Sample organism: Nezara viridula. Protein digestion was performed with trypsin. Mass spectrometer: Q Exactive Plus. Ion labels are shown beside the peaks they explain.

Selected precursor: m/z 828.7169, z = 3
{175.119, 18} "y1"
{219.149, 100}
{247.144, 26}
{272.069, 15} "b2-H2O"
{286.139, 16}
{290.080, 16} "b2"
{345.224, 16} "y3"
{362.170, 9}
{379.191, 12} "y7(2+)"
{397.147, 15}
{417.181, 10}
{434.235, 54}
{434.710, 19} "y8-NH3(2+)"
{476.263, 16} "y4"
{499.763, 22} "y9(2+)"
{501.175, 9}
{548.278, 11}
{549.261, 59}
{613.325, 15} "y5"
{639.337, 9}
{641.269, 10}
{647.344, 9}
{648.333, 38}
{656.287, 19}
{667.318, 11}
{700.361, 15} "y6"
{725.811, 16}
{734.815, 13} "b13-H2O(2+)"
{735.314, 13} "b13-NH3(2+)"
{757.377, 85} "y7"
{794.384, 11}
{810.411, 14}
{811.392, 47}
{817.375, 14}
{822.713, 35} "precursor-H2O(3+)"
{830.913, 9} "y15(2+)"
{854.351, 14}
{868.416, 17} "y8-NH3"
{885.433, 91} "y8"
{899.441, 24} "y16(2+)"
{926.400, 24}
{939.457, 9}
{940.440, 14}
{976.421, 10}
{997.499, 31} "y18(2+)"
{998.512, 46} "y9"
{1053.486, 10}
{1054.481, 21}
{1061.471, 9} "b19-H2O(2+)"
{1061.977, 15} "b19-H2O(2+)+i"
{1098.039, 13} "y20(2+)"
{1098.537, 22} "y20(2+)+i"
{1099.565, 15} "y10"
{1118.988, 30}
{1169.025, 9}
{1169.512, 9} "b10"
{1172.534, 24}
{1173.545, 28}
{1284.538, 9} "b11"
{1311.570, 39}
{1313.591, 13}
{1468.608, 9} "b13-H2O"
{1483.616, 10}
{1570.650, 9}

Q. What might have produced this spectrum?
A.
1) EC(cam)SNPVHMTLDTTLQGSHMGIR 0.99
Probable second peptide in the scan: FVDGLMIHSGDPC(cam)NEYVNSATR (3+, m/z 828.04): 247.144 b2, 362.170 b3, 434.235 y4, 548.278 y5, 647.344 y6, 810.411 y7, 939.457 y8, 1172.534 b11